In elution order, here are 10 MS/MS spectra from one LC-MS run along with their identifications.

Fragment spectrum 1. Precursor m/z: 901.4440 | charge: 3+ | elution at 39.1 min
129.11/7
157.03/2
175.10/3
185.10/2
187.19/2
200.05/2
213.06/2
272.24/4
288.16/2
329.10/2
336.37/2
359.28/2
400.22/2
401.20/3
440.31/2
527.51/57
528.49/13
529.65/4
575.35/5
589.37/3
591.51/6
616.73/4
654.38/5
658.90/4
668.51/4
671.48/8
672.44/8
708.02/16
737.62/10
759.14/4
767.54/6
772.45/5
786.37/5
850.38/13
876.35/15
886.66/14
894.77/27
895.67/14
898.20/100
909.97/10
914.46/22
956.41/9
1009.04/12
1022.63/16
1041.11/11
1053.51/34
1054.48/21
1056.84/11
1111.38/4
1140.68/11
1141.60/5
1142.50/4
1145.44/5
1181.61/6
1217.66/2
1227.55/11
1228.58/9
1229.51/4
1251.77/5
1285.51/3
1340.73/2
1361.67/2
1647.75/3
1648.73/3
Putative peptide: KQAEDTISNASSQLSSPPTSPQSSPR via the M+2 peak
Assignment confidence: 98%
Assignments:
129.11  b2++
157.03  y1-H2O+
175.10  y1+
272.24  y2+
359.28  y3+
527.51  y10++
616.73  b12++
654.38  y6-NH3+
737.62  b14++
786.37  b7+
894.77  parent-H2O+++
914.46  y18++
956.41  y9+
1053.51  y10+
1054.48  y10+ M+1
1056.84  y21-NH3++
1140.68  y11+
1141.60  y11+ M+1
1145.44  b11+
1227.55  y12+
1228.58  y12+ M+1
1340.73  y13+
1647.75  b16+
1648.73  b16+ M+1

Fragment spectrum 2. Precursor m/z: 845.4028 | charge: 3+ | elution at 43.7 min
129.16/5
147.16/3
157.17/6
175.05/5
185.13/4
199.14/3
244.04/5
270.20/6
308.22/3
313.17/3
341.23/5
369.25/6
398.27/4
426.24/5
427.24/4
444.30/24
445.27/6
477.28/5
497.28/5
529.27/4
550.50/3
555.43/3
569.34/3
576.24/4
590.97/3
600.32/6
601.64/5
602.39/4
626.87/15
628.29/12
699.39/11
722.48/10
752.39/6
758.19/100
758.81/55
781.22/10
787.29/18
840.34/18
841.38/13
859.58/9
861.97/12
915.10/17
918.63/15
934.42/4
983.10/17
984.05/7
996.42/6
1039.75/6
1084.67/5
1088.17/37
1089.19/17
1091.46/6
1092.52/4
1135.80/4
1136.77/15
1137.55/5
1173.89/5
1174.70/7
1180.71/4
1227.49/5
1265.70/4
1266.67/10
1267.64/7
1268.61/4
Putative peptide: SSSPPIEIQQNGDALHENGDPATR via the M+1 peak
Assignment confidence: 99%
Assignments:
147.16  a2+
244.04  b3-H2O+
341.23  b4-H2O+
426.24  y4-H2O+
444.30  y4+
445.27  y4+ M+1
555.43  y10++
569.34  b6+
590.97  y11++
758.19  y21+++
787.29  y22+++
859.58  y8+
861.97  y16++
918.63  y17++
983.10  y18++
996.42  y9+
1088.17  y20++
1091.46  y10-H2O+
1136.77  y21++

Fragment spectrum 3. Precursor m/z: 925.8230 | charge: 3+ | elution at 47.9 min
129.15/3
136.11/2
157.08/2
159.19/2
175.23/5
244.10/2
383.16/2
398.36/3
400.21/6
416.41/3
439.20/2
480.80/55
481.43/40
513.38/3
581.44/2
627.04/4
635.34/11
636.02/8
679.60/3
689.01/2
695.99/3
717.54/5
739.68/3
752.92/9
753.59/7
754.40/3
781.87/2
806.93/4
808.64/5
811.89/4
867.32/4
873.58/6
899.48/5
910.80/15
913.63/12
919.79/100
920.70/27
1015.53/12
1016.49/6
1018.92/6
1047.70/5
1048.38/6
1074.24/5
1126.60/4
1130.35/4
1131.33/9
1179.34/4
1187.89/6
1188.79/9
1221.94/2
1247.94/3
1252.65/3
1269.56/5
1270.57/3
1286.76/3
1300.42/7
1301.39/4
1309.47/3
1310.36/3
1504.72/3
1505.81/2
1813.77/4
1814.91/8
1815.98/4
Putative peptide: LAGRDLLSTPHTNGAPPDSGFLRPQR via the M+2 peak
Assignment confidence: 90%
Assignments:
175.23  y1+
398.36  b4+
400.21  y3+
480.80  y8++
513.38  b5+
581.44  b11++
635.34  y11++
689.01  b13++
717.54  b14++
752.92  b15++
806.93  y15++
873.58  y7+
1131.33  y21++
1187.89  b23++
1188.79  y22++
1252.65  y11-NH3+
1269.56  y11+
1270.57  y11+ M+1
1300.42  b25++
1504.72  b15+
1505.81  b15+ M+1
1813.77  b18+

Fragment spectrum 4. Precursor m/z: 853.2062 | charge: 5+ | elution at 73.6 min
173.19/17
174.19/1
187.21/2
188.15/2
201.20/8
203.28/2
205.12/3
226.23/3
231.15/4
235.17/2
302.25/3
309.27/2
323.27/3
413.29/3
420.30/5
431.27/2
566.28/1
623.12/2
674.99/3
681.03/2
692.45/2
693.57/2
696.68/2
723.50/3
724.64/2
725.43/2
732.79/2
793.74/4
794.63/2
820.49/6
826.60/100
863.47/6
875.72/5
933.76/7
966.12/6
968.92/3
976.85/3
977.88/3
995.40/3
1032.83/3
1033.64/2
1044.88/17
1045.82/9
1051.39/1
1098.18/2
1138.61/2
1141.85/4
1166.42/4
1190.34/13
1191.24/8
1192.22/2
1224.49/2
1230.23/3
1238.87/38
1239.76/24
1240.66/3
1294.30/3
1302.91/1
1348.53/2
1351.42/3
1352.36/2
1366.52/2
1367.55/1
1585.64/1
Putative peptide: SLTEMSSDFGHSSPPPQPPSMNSLSSENRFHSLPFSLTK via the M+1 peak
Assignment confidence: 85%
Runners-up: anything else - 15%
Assignments:
173.19  a2+
201.20  b2+
231.15  y2-NH3+
302.25  b3+
413.29  b4-H2O+
692.45  y6+
1098.18  y19++
1141.85  y20++
1190.34  y21++
1238.87  y22++
1351.42  y24++
1366.52  b13+
1367.55  b13+ M+1

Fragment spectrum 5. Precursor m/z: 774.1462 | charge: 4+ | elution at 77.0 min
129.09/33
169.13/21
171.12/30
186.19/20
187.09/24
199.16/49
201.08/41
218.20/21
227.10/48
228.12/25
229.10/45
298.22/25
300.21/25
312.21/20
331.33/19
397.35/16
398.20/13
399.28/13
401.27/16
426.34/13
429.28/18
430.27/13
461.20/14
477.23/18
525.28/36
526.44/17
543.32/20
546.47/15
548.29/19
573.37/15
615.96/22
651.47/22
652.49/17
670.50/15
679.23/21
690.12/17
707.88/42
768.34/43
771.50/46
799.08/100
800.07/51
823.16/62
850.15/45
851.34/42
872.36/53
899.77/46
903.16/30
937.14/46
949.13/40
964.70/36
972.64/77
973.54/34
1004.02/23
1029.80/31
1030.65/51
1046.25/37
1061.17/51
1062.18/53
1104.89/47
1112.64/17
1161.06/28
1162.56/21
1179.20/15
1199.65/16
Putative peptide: LLAVGTSEISPQAIDPHAEGQIGQMAAMQK via the M+2 peak
Assignment confidence: 90%
Assignments:
129.09  y1-H2O+
199.16  a2+
227.10  b2+
298.22  b3+
397.35  b4+
426.34  a5+
477.23  y4+
548.29  y5+
679.23  y6+
707.88  y20+++
771.50  b8+
799.08  y15++
1061.17  y20++
1104.89  y21++
1161.06  y22++
1162.56  y11+

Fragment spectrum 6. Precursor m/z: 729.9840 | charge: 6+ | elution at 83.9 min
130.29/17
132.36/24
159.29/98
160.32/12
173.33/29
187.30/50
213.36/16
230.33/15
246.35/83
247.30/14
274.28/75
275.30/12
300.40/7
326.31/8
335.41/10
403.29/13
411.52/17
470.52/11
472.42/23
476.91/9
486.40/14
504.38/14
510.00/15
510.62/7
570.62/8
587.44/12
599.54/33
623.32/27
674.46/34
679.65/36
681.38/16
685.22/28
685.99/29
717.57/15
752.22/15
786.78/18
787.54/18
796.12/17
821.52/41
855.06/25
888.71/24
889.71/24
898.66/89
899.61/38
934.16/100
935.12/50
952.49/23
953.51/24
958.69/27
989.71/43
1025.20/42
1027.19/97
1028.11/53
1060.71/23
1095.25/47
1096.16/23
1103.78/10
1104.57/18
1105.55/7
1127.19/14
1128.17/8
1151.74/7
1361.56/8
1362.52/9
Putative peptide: SWETLPFGHTHFDYSGDAASIWASGGHMDQMMFSDHSTK via the M+3 peak
Assignment confidence: 98%
Assignments:
130.29  y1-NH3+
159.29  immonium W
230.33  y2-H2O+
246.35  a2+
274.28  b2+
335.41  y3+
403.29  b3+
411.52  y7++
472.42  y4+
476.91  y8++
486.40  b4-H2O+
504.38  b4+
587.44  y5+
674.46  y6+
821.52  y7+
855.06  y15++
898.66  y16++
952.49  y8+
989.71  b17++
1025.20  b18++
1027.19  y18++ or y28+++
1060.71  b19++
1095.25  b20-H2O++
1127.19  y20++
1151.74  b21-H2O++
1361.56  b25++

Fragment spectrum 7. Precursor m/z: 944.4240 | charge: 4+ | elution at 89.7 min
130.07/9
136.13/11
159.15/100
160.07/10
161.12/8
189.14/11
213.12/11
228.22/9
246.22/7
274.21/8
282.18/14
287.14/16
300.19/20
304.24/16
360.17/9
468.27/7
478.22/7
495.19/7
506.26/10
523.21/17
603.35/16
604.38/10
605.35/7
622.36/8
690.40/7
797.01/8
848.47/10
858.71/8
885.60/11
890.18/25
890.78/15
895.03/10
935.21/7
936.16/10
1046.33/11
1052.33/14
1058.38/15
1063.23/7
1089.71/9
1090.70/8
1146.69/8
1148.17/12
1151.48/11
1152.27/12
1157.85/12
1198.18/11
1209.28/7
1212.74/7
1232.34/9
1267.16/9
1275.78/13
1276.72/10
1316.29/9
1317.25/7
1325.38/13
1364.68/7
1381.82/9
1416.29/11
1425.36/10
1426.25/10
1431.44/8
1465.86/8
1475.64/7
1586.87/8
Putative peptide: STGNYVDFYSAARPYSELNYETSHYPASPDSWV via the M+1 peak
Assignment confidence: 85%
Runners-up: anything else - 15%
Assignments:
136.13  immonium Y
159.15  immonium W
189.14  b2+
228.22  b3-H2O+
246.22  b3+
304.24  y2+
360.17  b4+
495.19  a5+
506.26  y4+
523.21  b5+
603.35  y5+
622.36  b6+
690.40  y6+
890.78  b16++
1157.85  b31+++
1475.64  y13+

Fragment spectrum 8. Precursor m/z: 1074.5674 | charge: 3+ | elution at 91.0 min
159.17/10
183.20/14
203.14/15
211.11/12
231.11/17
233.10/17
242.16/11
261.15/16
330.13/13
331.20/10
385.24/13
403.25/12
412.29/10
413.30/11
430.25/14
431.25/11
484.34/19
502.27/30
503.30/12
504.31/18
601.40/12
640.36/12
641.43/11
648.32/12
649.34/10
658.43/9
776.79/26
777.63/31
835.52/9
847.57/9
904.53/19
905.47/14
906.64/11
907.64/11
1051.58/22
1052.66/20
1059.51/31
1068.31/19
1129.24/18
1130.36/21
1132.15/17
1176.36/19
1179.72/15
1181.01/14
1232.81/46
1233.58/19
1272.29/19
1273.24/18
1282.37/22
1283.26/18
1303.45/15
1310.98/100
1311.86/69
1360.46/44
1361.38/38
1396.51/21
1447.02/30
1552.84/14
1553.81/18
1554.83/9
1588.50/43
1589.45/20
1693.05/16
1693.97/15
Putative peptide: MVVTAVGVNSQTGIIFTLLGAGGEEEEKKDK via the M+1 peak
Assignment confidence: 90%
Assignments:
203.14  a2+
231.11  b2+
330.13  b3+
403.25  a4+
413.30  b4-H2O+
484.34  b5-H2O+
502.27  b5+
503.30  b5+ M+1
601.40  b6+
640.36  b7-H2O+
658.43  b7+
907.64  b18-H2O++ or y26+++
1059.51  y20-H2O++ or y20-NH3++
1132.15  y21++
1232.81  y23++
1282.37  y24++
1310.98  y25++
1360.46  y26++

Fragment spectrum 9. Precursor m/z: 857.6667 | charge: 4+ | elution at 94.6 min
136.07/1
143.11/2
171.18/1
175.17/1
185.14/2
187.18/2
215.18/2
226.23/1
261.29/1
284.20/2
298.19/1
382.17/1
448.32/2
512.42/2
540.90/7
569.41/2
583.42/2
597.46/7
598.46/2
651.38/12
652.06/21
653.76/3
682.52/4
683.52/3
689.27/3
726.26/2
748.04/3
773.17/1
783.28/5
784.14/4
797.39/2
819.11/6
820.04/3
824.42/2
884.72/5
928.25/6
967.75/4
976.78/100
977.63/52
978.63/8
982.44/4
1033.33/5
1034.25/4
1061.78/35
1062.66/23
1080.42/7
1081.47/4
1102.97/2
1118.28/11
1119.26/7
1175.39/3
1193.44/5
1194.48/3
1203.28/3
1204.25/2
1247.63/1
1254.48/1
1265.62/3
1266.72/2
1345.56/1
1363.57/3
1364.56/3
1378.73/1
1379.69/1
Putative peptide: TLS(+79.97)PSEEAQGLLGLPSMAAEVEAPRDHLAAMR
Assignment confidence: 90%
Assignments:
187.18  a2+
284.20  b3-H3PO4+
651.38  y18+++
689.27  y19+++
726.26  b7-H3PO4+
748.04  y13++
797.39  b8-H3PO4+
819.11  y15++
884.72  y16++
928.25  y17++
976.78  y18++
982.44  b10-H3PO4+
1033.33  y19++
1061.78  y20++
1080.42  b10+
1118.28  y21++
1193.44  b11+
1194.48  b11+ M+1
1203.28  y23++
1265.62  b13-H3PO4+
1363.57  b13+
1364.56  b13+ M+1
1378.73  b14-H3PO4+
1379.69  b14-H3PO4+ M+1

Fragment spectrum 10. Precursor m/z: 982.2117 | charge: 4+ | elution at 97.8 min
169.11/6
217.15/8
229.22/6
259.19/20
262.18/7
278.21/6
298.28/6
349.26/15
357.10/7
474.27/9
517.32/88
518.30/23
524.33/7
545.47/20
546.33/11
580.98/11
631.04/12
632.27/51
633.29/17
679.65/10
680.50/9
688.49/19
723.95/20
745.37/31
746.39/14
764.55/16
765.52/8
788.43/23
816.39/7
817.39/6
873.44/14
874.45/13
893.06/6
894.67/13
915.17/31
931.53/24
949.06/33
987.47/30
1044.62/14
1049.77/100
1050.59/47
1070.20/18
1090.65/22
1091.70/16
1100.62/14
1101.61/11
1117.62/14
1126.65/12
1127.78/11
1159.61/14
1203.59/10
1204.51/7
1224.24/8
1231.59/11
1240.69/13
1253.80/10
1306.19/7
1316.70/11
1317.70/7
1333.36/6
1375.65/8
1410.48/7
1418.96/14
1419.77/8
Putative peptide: GFLRAPSSDLDTDAEGDDFELLDQSELNQLDPASSR via the M+2 peak
Assignment confidence: 98%
Assignments:
259.19  y5++
262.18  y2+
349.26  y3+
474.27  b4+
517.32  y5+
518.30  y5+ M+1
545.47  b5+
631.04  b12++
632.27  y6+
633.29  y6+ M+1
688.49  b13++
723.95  b14++
745.37  y7+
746.39  y7+ M+1
788.43  b15++ or a8+
816.39  b8+
873.44  y8+
931.53  b9+
987.47  y9+
1044.62  b10+
1070.20  b20++
1100.62  y10+
1101.61  y10+ M+1
1117.62  b21-H2O++
1126.65  b21++
1159.61  b11+
1240.69  b23++ or y34+++
1316.70  y12+
1317.70  y12+ M+1
1375.65  b13+

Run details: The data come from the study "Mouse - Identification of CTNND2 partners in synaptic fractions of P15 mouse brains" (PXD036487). The sample derives from Mus musculus. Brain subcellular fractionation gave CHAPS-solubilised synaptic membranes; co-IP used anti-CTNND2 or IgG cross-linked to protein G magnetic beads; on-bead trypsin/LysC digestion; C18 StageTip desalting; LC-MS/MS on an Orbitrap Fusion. Sample details: strain: Swiss; material: brain synaptic membrane fraction; time: postnatal day 15. Digested with trypsin. Fragment spectra were generated by HCD and measured on Orbitrap Fusion. Expect fragment mass errors of up to 0.5 m/z.